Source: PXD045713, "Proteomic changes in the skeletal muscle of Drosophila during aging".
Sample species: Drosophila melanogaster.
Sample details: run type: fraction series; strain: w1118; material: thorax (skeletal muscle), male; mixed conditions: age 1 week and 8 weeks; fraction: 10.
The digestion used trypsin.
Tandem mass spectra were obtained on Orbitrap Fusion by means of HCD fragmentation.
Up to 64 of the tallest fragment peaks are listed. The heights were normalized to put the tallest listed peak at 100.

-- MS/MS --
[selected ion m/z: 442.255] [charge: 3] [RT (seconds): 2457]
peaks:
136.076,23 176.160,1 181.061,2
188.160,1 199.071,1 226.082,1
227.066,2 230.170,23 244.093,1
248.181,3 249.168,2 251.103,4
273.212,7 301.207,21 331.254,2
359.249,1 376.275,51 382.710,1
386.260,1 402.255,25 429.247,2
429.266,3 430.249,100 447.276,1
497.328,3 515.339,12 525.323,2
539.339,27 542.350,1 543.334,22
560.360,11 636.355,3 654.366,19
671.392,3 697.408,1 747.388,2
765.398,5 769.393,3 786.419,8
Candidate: [+229.1629]-AEIQDYK[+229.1629]
Confidence: 0.99
Molecular formula: C54[13C]8H99N11[15N]2O18 | Bond coverage: 6 of 6 | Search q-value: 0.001 | Species: Drosophila melanogaster
Peak annotations:
y1 376.28
y2 539.34
y3 654.37
b1 301.21
b2 430.25
b3 543.33
b4 671.39
b5 786.42
y1-17 359.25
y3-18 636.36
y4-17 765.40
y4-18^2 382.71
b3-18 525.32
b5-17 769.39
a1 273.21
a2 402.26
a3 515.34
QD internal 244.09
Y immonium 136.08
tag ion 230.17